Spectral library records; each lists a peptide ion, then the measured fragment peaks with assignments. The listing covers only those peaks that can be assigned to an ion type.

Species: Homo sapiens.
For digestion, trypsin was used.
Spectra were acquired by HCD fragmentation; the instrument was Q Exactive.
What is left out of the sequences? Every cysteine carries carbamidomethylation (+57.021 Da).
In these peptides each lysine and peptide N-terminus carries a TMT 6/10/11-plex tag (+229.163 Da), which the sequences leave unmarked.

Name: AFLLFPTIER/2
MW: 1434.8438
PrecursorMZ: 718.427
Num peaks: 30
120.081 30 imm F
158.092 10 y1-17
171.113 8 int. PT-28
175.119 66 y1
181.097 16 int. PT-18
199.108 13 int. PT
215.139 7 int. TI
230.170 96 cleaved tag
243.134 10 int. IE
261.159 11 int. FL
273.212 35 a1
287.135 11 y2-17
301.207 60 b1
420.281 19 a2
441.233 10 int. PTIE
448.276 61 b2
533.365 17 a3
561.360 84 b3
598.319 20 y5-17
615.346 28 y5
646.451 9 a4
674.444 100 b4
745.389 8 y6-17
762.413 19 y6
793.518 11 a5
821.513 54 b5
875.499 26 y7
988.584 18 y8
1019.613 9 b7
1135.651 33 y9
Estimated confidence: very high

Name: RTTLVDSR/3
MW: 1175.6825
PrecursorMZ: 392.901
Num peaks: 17
158.092 11 y1-17
175.119 18 y1
193.639 6 b1^2+
245.124 7 y2-17
262.151 100 y2
294.687 4 b3^2+
351.229 6 b4^2+
377.178 13 y3
400.764 6 b5^2+
458.277 38 b6^2+
470.290 8 b2-17
476.246 11 y4
571.340 18 b3-17
589.330 4 y5
673.454 4 a4
684.421 7 b4-17
701.447 3 b4
Estimated confidence: very high

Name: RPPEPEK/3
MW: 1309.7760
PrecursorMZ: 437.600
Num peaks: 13
230.170 96 cleaved tag
233.652 34 b2-17^2+
301.689 20 y3^2+
355.213 35 b4^2+
376.276 100 y1
386.272 13 b1
463.264 10 y6^2+
466.299 18 b2-17
487.307 6 y2-18
505.318 37 y2
602.372 93 y3
692.395 28 b4-17
713.406 14 y4-18
Estimated confidence: very high

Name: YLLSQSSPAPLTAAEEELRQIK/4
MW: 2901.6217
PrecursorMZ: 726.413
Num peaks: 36
141.102 16 int. PA-28
169.097 16 int. PA
183.149 33 int. PL-28
198.088 13 int. SQ-18
211.145 16 int. PL
216.098 9 int. SQ
230.170 33 cleaved tag
294.182 9 int. PLT-18
312.192 12 int. PLT
376.276 27 y1
393.234 37 b1
443.806 12 y5^2+
478.324 9 a2
489.360 9 y2
506.318 90 b2
572.849 13 y7^2+
617.420 11 y3
619.403 90 b3
637.369 8 y8^2+
672.889 16 y9^2+
688.424 28 b4-18
706.435 38 b4
708.406 29 y10^2+
758.931 69 y11^2+
815.473 26 y12^2+
834.494 23 b5
855.494 11 y13-17^2+
864.000 100 y13^2+
899.519 18 y14^2+
903.515 20 b6-18
921.526 17 b6
948.045 42 y15^2+
990.547 22 b7-18
1008.558 20 b7
1344.771 9 y9
1415.809 10 y10
Estimated confidence: very high